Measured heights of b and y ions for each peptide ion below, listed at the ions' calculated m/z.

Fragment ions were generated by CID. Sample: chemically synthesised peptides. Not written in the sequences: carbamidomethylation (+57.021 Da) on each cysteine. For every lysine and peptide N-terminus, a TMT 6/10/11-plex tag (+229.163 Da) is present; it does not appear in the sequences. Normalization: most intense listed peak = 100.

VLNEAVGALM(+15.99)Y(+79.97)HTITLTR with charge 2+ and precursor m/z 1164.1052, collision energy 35
329.239:6(b1) 389.251:6(y3) 442.323:34(b2) 490.298:35(y4) 556.366:32(b3)
603.382:22(y5) 616.281:5(y9(2+)) 672.823:9(y10(2+)) 685.408:54(b4) 704.430:22(y6)
708.341:10(y11(2+)) 736.852:3(y12(2+)) 756.445:78(b5) 786.386:18(y13(2+)) 812.394:12(b12(2+))
821.905:10(y14(2+)) 841.489:25(y7) 855.514:100(b6) 862.918:19(b13(2+)) 886.426:37(y15(2+))
912.535:47(b7) 919.460:13(b14(2+)) 943.448:24(y16(2+)) 983.572:64(b8) 999.990:55(y17(2+))
1026.526:23(b16(2+)) 1077.049:39(b17(2+)) 1084.519:93(y8) 1096.656:98(b9) 1231.554:17(y9)
1243.692:18(b10) 1344.638:35(y10) 1415.675:21(y11) 1472.697:80(y12) 1486.721:14(b11)
1571.765:23(y13) 1623.780:9(b12) 1642.802:28(y14) 1724.828:6(b13) 1771.845:3(y15)
1837.912:21(b14) 1885.888:10(y16) 1998.972:9(y17)

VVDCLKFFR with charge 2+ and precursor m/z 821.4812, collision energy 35
322.187:2(y2) 329.239:22(b1) 428.307:13(b2) 469.256:7(y3) 470.303:2(y5(2+))
543.334:89(b3) 550.318:65(y6(2+)) 587.357:10(b6(2+)) 607.831:7(y7(2+)) 657.366:5(y8(2+))
660.891:12(b7(2+)) 703.365:9(b4) 734.425:21(b8(2+)) 826.514:4(y4) 939.598:6(y5)
1099.628:100(y6) 1173.707:8(b6) 1214.655:19(y7) 1313.724:32(y8) 1320.775:5(b7)
1467.843:18(b8)

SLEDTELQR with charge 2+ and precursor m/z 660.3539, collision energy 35
303.178:1(y2) 317.202:9(b1) 381.193:2(y6(2+)) 416.262:28(y3) 430.286:9(b2)
545.304:4(y4) 559.329:23(b3) 646.352:100(y5) 674.356:98(b4) 761.379:15(y6)
775.404:9(b5) 890.421:8(y7) 904.446:45(b6) 1003.505:10(y8) 1017.530:18(b7)
1145.589:15(b8)

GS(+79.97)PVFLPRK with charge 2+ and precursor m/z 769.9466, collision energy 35
287.192:7(b1) 371.760:2(y4(2+)) 376.276:13(y1) 454.190:21(b2) 494.829:1(y6(2+))
532.377:6(y2) 543.355:19(y7(2+)) 551.243:15(b3) 582.312:5(b8(2+)) 626.854:1(y8(2+))
629.430:24(y3) 650.311:10(b4) 742.514:33(y4) 797.380:16(b5) 889.582:13(y5)
910.464:14(b6) 1007.516:7(b7) 1085.703:100(y7) 1163.618:5(b8)

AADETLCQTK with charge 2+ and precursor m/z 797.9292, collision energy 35
301.207:13(b1) 372.244:12(b2) 376.276:18(y1) 477.323:19(y2) 487.271:100(b3)
605.382:14(y3) 616.314:25(b4) 717.362:17(b5) 765.413:40(y4) 830.446:19(b6)
878.497:19(y5) 979.544:29(y6) 990.476:11(b7) 1108.587:86(y7) 1118.535:14(b8)
1219.583:9(b9) 1223.614:15(y8) 1294.651:17(y9)

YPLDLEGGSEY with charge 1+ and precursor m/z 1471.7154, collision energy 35
490.286:2(b2) 603.370:8(b3) 718.397:100(b4) 754.325:2(y7) 831.481:19(b5)
960.524:53(b6) 1017.545:15(b7) 1074.567:19(b8) 1079.489:48(y10) 1161.599:23(b9)
1290.641:60(b10)

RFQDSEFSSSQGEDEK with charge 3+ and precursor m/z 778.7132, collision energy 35
331.203:5(b3(2+)) 375.198:1(y4(2+)) 376.276:27(y1) 386.271:5(b1) 388.716:55(b4(2+))
432.232:7(b5(2+)) 467.738:3(y6(2+)) 496.754:32(b6(2+)) 505.318:65(y2) 511.254:1(y7(2+))
533.340:4(b2) 554.770:1(y8(2+)) 570.288:22(b7(2+)) 613.804:25(b8(2+)) 620.345:49(y3)
657.320:22(b9(2+)) 661.398:8(b3) 671.820:1(y10(2+)) 700.836:24(b10(2+)) 736.341:3(y11(2+))
749.388:25(y4) 764.865:51(b11(2+)) 793.376:20(b12(2+)) 806.409:100(y5) 857.897:53(b13(2+))
863.457:3(b5) 915.411:89(b14(2+)) 934.468:9(y6) 974.934:2(y15(2+)) 979.932:24(b15(2+))
992.500:14(b6) 1021.500:17(y7) 1108.532:12(y8) 1139.568:11(b7) 1195.564:9(y9)
1226.600:5(b8) 1313.632:5(b9) 1342.632:6(y10) 1400.664:5(b10) 1528.723:2(b11)
1558.707:14(y12) 1673.734:1(y13)

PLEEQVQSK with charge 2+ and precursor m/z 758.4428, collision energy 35
376.276:88(y1) 440.307:38(b2) 463.308:62(y2) 474.272:62(y6(2+)) 569.350:100(b3)
591.366:88(y3) 690.435:75(y4) 698.392:75(b4) 818.493:62(y5) 826.451:88(b5)
925.519:62(b6) 947.536:100(y6) 1053.578:62(b7) 1076.578:62(y7) 1140.610:25(b8)
1189.663:25(y8)

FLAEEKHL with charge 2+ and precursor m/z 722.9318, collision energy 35
269.161:3(y2) 377.239:21(b1) 378.234:4(y4(2+)) 478.274:1(y6(2+)) 490.323:17(b2)
534.816:5(y7(2+)) 561.360:15(b3) 588.855:41(b6(2+)) 626.419:25(y3) 657.385:100(b7(2+))
690.402:73(b4) 755.461:18(y4) 819.445:21(b5) 884.504:13(y5) 955.541:27(y6)
1068.625:22(y7) 1176.703:8(b6)